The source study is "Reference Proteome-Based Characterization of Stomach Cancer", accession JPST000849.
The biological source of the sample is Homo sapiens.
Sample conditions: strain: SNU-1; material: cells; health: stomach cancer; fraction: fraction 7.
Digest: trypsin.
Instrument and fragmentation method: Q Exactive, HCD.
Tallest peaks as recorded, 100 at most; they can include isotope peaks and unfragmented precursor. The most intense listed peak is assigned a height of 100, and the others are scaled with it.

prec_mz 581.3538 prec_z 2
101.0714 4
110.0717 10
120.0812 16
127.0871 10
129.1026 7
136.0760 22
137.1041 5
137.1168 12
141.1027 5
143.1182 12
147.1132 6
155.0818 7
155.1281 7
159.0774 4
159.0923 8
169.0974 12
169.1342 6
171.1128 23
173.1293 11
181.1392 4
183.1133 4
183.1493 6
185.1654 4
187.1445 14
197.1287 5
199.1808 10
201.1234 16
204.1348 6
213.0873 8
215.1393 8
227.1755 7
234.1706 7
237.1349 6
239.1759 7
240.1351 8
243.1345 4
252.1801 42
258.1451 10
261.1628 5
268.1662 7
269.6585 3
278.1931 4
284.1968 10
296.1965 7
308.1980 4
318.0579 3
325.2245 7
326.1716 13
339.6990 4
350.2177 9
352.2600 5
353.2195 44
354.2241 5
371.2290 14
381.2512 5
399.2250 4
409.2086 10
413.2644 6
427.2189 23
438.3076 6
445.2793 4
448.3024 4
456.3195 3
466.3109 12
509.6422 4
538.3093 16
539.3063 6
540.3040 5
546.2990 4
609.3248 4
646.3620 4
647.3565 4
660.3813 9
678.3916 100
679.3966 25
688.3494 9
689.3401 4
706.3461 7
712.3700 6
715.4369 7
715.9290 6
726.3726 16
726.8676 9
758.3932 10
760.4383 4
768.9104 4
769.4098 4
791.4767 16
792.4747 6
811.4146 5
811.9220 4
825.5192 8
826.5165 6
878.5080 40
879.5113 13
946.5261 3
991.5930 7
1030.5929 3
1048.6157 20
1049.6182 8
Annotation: 155.1281 y1 +K(+8.01); 252.1801 y2 +P; 466.3109 y4 +LT; 678.3916 y6 +PD; 339.6990 y6 2+; 791.4767 y7 +I; 878.5080 y8 +S; 991.5930 y9 +L; 1048.6157 y10 +G; 171.1128 b2 +LG; 284.1968 b3 +L; 371.2290 b4 +S; 137.1168 y1-H2O; 234.1706 y2-H2O; 448.3024 y4-H2O; 660.3813 y6-H2O; 353.2195 b4-H2O; 143.1182 a2; 240.1351 internal GLS-H2O; 258.1451 internal GLS; 326.1716 internal IPD; 427.2189 internal PDLT; 354.2241 b4-H2O iso1; 679.3966 y6 iso1; 792.4747 y7 iso1; 879.5113 y8 iso1; 1049.6182 y10 iso1
Call: LGLSIPDLTPK(+8.01) [high, 99%]
Mods: a heavy SILAC label on K11
Chemical formula: C47[13C]6H92N10[15N]2O16
Theoretical neutral mass: 1160.6896 Da
Mass error: +2.9 ppm
Source protein: Transmembrane protein 65 (TMEM65, Q6PI78)
Location: 184-194
Species: Homo sapiens
Precursor neutral mass: 1160.693 Da
Residues whose order the peaks leave open: P6-D7, L8-T9